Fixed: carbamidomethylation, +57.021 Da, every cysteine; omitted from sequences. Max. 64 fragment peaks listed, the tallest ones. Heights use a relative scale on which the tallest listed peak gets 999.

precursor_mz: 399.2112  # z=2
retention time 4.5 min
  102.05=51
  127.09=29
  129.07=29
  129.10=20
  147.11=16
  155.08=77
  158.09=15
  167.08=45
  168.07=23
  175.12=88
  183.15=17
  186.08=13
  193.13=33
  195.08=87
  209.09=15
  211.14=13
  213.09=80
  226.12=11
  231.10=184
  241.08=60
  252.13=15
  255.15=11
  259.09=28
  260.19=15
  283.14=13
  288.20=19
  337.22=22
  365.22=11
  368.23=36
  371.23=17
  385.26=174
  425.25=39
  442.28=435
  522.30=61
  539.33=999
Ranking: {"EEPGPLR": "99%"}
Modifications: none; Chemical formula: C34H56N10O12; Theoretical neutral mass: 796.4079 Da; Error: -0.1 ppm; Matched intensity: 83%; Cleavages seen: 5 of 6; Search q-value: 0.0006
Fragment ions: 175.12: y1; 288.20: y2; 385.26: y3; 442.28: y4; 539.33: y5; 259.09: b2; 158.09: y1-NH3; 368.23: y3-NH3; 425.25: y4-NH3; 522.30: y5-NH3; 241.08: b2-H2O; 102.05: a1; 231.10: a2; 127.09: internal-PG-CO; 155.08: internal-PG; 183.15: internal-PL-CO; 211.14: internal-PL; 365.22: internal-PGPL

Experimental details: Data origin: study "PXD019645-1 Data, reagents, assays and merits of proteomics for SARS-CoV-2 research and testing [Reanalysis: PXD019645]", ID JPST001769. Proteins were cut into peptides with trypsin. Instrument = Orbitrap Fusion Lumos.